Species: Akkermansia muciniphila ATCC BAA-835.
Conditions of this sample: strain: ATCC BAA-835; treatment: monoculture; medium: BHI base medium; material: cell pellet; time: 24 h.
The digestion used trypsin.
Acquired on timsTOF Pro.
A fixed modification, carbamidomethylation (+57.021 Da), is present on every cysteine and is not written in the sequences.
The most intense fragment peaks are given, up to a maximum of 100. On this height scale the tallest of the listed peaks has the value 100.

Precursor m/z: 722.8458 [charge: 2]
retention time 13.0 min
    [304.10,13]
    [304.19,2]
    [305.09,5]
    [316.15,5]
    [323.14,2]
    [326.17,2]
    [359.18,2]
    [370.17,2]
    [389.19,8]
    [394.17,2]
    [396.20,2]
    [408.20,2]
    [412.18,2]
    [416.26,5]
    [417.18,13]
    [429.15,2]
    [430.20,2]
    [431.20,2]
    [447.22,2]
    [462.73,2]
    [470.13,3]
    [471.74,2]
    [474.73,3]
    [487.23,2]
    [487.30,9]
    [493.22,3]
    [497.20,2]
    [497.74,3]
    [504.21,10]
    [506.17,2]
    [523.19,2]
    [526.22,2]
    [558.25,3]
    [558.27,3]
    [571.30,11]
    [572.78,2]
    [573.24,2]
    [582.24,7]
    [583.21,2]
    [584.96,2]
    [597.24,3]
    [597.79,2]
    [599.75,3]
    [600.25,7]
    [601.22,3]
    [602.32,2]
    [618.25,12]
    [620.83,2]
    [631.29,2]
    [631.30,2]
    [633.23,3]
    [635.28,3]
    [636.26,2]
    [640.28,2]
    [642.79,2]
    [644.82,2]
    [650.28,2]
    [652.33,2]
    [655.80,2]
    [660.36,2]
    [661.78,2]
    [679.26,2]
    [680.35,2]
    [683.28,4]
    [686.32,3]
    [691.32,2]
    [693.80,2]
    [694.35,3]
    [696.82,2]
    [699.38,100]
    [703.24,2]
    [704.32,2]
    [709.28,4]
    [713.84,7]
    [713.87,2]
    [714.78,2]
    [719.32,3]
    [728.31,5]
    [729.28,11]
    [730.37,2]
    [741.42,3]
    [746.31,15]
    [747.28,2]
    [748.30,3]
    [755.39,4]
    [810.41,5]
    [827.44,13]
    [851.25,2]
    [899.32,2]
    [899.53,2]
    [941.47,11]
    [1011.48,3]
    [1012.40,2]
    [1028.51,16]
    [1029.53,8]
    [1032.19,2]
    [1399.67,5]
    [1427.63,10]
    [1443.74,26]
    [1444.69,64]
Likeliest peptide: GMDLSNQPDAIQR
How sure: very strong
Modified residues: none
Elemental formula: C58H97N19O22S
Monoisotopic mass: 1443.6776 Da
Bonds covered: 9 of 12
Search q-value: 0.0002
Protein match: Chaperone protein DnaK (dnaK, B2UKV6)
Organism: Akkermansia muciniphila
Ions assigned:
y3 +IQR 416.26
y4 +A 487.30
y5 +D 602.32
y6 +P 699.38
y7 +Q 827.44
y8 +N 941.47
y9 +S 1028.51
y10^2 +L 571.30
y12^2 +MD 694.35
b3 +GMD 304.10
b4 +L 417.18
b5 +S 504.21
b6 +N 618.25
b7 +Q 746.31
y7-17 810.41
y8-17^2 462.73
y9-17 1011.48
b6-18 600.25
b6-17 601.22
b7-18 728.31
b7-17 729.28
b10-17 1012.40
a4 389.19
prec-18^2 713.84
prec 1444.69
internal DLS 316.15
internal DLSN 430.20